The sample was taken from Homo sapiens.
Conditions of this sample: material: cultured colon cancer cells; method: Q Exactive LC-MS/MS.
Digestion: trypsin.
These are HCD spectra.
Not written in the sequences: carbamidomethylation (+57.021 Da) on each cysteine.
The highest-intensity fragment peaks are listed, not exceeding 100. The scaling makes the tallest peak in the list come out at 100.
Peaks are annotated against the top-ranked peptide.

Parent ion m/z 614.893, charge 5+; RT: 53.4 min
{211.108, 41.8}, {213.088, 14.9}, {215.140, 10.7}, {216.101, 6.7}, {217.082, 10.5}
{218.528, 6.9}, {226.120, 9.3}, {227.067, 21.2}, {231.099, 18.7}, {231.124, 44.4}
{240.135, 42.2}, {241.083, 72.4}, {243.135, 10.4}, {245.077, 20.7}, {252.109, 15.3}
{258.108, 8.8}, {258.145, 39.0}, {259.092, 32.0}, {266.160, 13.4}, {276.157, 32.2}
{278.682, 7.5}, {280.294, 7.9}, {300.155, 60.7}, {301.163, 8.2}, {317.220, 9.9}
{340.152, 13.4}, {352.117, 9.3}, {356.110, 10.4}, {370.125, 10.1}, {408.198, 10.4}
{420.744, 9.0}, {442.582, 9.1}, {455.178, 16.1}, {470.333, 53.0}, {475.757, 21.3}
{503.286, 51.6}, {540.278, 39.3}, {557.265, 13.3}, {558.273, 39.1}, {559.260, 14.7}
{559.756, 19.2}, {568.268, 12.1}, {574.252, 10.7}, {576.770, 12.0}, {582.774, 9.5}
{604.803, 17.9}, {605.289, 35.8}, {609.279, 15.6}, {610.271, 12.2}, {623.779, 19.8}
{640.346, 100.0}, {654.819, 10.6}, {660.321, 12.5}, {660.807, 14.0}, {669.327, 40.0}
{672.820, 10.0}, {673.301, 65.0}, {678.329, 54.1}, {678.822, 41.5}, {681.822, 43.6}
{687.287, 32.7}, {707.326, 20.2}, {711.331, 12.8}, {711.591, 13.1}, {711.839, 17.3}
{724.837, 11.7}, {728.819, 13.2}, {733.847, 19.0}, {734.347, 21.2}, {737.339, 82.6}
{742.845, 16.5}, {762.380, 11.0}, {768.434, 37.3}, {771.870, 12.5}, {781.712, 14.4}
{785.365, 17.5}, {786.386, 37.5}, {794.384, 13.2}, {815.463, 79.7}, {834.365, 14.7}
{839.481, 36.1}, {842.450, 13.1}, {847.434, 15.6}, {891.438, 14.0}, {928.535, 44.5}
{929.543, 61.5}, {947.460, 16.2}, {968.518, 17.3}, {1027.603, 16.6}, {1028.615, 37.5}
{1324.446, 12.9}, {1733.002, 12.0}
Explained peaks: 211.11 b2, 258.15 y2-18, 276.16 y2, 340.15 b3, 455.18 b4, 475.76 y8-18^2, 503.29 y4, 540.28 y9-18^2, 604.80 y10-18^2, 605.29 y10-17^2, 640.35 y5, 669.33 y11-18^2, 673.30 b11^2, 678.33 y11^2, 728.82 b12-17^2, 733.85 y12-18^2, 734.35 y12-17^2, 737.34 b12^2, 742.85 y12^2, 768.43 y6, 785.37 b13-17^2, 839.48 y7, 968.52 y8
Peptide call: [Gln->pyro-Glu]-QVEDEKNSFREQLEEEEEAKHNLEK
Certainty: 0.99
Next best: none found
Modified residues: cyclisation to pyroglutamate on the N-terminus | Theoretical neutral mass: 3069.4163 Da | Explained intensity: 37% | Protein match: Myosin-9 (MYH9, P35579) | Observed mass: 3069.429 Da